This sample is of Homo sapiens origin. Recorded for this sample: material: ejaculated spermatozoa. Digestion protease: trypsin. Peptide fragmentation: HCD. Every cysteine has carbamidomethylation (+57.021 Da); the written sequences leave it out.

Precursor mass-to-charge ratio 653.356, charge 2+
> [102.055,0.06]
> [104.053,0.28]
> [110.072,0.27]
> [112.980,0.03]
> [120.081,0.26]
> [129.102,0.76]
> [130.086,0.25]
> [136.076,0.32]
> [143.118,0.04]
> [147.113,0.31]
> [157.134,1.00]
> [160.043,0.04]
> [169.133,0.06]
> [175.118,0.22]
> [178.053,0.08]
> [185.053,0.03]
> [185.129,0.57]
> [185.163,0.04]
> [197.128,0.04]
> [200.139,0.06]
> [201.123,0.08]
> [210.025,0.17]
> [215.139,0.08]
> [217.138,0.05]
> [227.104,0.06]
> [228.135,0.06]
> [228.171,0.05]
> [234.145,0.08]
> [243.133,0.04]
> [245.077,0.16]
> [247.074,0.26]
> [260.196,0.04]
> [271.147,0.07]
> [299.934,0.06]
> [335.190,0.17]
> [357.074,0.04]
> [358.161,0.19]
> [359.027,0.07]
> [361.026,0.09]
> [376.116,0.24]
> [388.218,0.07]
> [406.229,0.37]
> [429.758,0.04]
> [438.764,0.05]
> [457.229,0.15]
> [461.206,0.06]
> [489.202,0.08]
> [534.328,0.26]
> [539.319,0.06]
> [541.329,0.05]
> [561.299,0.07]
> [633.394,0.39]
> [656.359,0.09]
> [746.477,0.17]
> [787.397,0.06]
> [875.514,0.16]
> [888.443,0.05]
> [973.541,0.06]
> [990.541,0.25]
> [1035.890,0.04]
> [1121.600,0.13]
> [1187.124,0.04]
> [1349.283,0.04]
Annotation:
- 147.113: y1 +K
- 234.145: y2 +S
- 335.190: y3 +T
- 406.229: y4 +A
- 534.328: y5 +K
- 633.394: y6 +V
- 746.477: y7 +I
- 875.514: y8 +E
- 990.541: y9 +D
- 1121.600: y10 +M
- 561.299: y10++
- 185.129: b2 +AL
- 129.102: y1-H2O
- 130.086: y1-NH3
- 388.218: y4-H2O
- 429.758: y8-NH3++
- 157.134: a2
- 200.139: internal KA
- 215.139: internal EI-CO
- 228.171: internal VK
- 243.133: internal EI
- 245.077: internal DE
- 247.074: internal MD
- 358.161: internal DEI
- 376.116: internal MDE
- 457.229: internal DEIV
- 489.202: internal LMDE
- 102.055: imm(E)
- 104.053: imm(M)
Assignment: ALMDEIVKATSK, high, 99%
Formula: C56H100N14O19S